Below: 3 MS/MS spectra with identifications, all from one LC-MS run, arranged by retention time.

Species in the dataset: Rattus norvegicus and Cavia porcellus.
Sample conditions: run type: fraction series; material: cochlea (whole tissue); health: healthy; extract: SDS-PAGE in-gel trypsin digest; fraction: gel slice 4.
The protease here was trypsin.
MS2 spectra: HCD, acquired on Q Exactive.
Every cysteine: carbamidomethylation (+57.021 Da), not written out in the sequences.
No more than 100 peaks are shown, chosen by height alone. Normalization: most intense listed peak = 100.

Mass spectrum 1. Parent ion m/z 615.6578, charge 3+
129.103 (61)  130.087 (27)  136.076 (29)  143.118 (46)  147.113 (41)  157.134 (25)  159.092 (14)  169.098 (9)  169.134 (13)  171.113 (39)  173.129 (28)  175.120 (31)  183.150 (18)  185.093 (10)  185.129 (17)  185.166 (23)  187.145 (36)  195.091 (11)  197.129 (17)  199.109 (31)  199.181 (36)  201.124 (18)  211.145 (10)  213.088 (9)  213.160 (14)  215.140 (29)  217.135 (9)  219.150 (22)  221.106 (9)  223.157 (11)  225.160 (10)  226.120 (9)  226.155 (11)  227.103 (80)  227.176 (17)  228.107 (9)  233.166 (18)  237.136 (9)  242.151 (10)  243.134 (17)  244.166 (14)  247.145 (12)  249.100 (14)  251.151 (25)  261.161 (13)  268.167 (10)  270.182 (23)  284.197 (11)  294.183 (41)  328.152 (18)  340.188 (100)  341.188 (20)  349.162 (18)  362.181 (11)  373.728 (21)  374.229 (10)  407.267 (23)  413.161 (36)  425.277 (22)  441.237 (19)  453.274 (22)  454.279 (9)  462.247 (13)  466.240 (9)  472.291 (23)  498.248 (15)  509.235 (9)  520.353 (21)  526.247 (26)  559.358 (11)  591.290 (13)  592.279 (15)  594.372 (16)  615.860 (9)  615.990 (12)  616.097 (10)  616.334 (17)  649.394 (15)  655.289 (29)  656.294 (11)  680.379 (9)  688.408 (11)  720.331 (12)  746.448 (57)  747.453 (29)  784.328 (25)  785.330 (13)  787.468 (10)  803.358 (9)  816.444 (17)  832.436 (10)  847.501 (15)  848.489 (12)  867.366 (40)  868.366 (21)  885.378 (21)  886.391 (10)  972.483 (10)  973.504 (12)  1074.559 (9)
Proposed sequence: M[Oxidation]QHLEETLTPELIFK
P(correct): 0.98
Explained peaks: 129.103 is y1-H2O; 130.087 is y1-NH3; 147.113 is y1; 294.183 is y2; 328.152 is b5 2+; 340.188 is int(PEL); 341.188 is int(PEL) 13C; 349.162 is b3-CH4SO; 373.728 is y6 2+; 374.229 is y6 2+ 13C; 407.267 is y3; 413.161 is b3; 441.237 is int(LTPE); 453.274 is int(PELI); 454.279 is int(PELI) 13C; 462.247 is b4-CH4SO; 498.248 is a4; 509.235 is int(HLEE); 520.353 is y4; 526.247 is b4; 591.290 is b5-CH4SO; 649.394 is y5; 655.289 is b5; 656.294 is b5 13C; 720.331 is b6-CH4SO; 746.448 is y6; 747.453 is y6 13C; 784.328 is b6; 785.330 is b6 13C; 847.501 is y7; 867.366 is b7-H2O; 868.366 is b7-H2O 13C; 885.378 is b7

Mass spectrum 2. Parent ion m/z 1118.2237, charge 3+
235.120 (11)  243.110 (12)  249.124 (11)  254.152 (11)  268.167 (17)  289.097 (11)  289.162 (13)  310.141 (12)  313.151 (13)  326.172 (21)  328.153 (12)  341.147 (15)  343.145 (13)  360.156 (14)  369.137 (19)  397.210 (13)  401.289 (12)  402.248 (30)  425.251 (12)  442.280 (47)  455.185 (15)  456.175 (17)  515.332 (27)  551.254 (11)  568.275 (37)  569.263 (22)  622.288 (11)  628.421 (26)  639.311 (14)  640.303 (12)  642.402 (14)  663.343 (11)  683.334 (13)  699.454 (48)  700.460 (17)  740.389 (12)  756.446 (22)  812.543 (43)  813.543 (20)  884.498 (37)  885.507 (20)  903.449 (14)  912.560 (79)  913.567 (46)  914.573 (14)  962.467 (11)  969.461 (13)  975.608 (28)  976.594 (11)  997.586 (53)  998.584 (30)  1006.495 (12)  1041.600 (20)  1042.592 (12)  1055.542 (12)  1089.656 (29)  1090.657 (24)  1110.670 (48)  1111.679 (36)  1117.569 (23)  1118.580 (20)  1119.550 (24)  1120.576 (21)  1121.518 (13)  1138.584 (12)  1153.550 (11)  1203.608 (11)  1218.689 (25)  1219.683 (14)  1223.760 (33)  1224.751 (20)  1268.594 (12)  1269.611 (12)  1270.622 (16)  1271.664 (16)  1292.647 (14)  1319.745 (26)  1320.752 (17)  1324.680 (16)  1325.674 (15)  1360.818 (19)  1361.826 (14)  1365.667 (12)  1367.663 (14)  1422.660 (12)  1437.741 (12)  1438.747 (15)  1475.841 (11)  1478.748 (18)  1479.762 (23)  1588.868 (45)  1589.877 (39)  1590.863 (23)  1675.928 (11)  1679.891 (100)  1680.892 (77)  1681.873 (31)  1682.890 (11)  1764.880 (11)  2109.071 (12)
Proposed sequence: ETGANLAICQWGFDDEANHLLLQNSLPAVR
P(correct): 0.90
Explained peaks: 243.110 is int(GAN); 268.167 is int(PAV); 341.147 is b4-H2O; 425.251 is y4-NH3; 442.280 is y4; 455.185 is b5-H2O; 456.175 is b5-NH3; 568.275 is b6-H2O; 569.263 is b6-NH3; 639.311 is b7-H2O; 640.303 is b7-NH3; 642.402 is y6; 756.446 is y7; 884.498 is y8; 885.507 is y8 13C; 997.586 is y9; 998.584 is y9 13C; 1110.670 is y10; 1111.679 is y10 13C; 1203.608 is y21-NH3 2+; 1223.760 is y11; 1360.818 is y12; 1361.826 is y12 13C; 2109.071 is y19

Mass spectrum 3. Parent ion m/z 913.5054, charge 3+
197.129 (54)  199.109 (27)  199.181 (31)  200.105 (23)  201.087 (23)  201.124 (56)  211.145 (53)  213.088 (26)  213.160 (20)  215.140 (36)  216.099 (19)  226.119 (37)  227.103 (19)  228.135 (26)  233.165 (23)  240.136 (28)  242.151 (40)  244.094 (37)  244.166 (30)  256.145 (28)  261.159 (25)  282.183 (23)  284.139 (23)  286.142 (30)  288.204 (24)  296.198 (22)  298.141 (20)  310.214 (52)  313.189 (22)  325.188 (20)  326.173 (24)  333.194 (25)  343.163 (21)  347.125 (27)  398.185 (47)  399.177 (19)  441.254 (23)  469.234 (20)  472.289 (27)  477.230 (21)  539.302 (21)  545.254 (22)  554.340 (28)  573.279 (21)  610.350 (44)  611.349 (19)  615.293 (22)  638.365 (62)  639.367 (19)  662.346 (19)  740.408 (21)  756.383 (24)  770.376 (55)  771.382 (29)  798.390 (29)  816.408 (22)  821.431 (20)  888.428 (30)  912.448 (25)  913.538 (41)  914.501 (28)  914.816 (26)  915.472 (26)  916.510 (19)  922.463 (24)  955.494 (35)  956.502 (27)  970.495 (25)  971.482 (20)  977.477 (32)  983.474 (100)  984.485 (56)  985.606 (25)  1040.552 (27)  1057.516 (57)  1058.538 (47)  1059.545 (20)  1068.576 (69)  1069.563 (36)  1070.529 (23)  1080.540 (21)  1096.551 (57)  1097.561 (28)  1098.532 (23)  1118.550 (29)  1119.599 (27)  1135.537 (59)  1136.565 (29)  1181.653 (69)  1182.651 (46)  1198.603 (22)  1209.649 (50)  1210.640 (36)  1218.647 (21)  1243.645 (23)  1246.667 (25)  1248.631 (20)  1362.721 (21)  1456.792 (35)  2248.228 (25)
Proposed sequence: REPVGVCGQILPWNFPLVMLVWK
P(correct): 0.90
Explained peaks: 333.194 is y2; 539.302 is b5; 638.365 is b6; 639.367 is b6 13C; 798.390 is b7; 983.474 is b9; 984.485 is b9 13C; 985.606 is y8; 1096.551 is b10; 1097.561 is b10 13C; 1181.653 is a11; 1182.651 is a11 13C; 1209.649 is b11; 1218.647 is y21-NH3 2+